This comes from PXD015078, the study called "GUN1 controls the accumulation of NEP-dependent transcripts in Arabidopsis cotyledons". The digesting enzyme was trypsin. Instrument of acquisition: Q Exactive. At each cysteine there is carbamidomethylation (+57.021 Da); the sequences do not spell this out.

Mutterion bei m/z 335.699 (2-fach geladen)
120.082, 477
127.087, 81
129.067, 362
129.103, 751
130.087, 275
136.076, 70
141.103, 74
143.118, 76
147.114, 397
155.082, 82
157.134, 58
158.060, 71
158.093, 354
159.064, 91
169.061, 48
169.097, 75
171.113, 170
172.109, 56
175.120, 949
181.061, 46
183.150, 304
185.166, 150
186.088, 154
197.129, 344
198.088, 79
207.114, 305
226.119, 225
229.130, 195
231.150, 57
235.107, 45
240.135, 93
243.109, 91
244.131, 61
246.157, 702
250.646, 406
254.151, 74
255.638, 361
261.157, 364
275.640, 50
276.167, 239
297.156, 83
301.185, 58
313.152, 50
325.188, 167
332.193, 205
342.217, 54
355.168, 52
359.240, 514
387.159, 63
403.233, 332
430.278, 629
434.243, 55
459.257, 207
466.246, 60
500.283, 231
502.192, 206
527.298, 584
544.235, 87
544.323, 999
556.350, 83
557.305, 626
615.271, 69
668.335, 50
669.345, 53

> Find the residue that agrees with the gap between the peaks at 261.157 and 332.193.
Observed 71.036, residue mass 71.037, matched to alanine (A).

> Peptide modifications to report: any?
No modifications to list.

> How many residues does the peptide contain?
Peptide length = 7 residues.

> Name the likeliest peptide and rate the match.
IGPAANK (prob. 99%)

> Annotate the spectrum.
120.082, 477 unknown
127.087, 81 unknown
129.067, 362 unknown
129.103, 751 y1-18
130.087, 275 y1-17
136.076, 70 unknown
141.103, 74 unknown
143.118, 76 a2
147.114, 397 y1
155.082, 82 unknown
157.134, 58 unknown
158.060, 71 unknown
158.093, 354 unknown
159.064, 91 unknown
169.061, 48 unknown
169.097, 75 unknown
171.113, 170 b2
172.109, 56 unknown
175.120, 949 unknown
181.061, 46 unknown
183.150, 304 unknown
185.166, 150 unknown
186.088, 154 unknown
197.129, 344 unknown
198.088, 79 unknown
207.114, 305 unknown
226.119, 225 int. GPA
229.130, 195 unknown
231.150, 57 unknown
235.107, 45 unknown
240.135, 93 int. PAA
243.109, 91 unknown
244.131, 61 y2-17
246.157, 702 unknown
250.646, 406 y5^2+
254.151, 74 unknown
255.638, 361 unknown
261.157, 364 y2
275.640, 50 unknown
276.167, 239 unknown
297.156, 83 int. GPAA
301.185, 58 unknown
313.152, 50 unknown
325.188, 167 unknown
332.193, 205 y3
342.217, 54 unknown
355.168, 52 unknown
359.240, 514 unknown
387.159, 63 unknown
403.233, 332 y4
430.278, 629 unknown
434.243, 55 unknown
459.257, 207 unknown
466.246, 60 unknown
500.283, 231 y5
502.192, 206 unknown
527.298, 584 unknown
544.235, 87 unknown
544.323, 999 unknown
556.350, 83 unknown
557.305, 626 y6
615.271, 69 unknown
668.335, 50 unknown
669.345, 53 unknown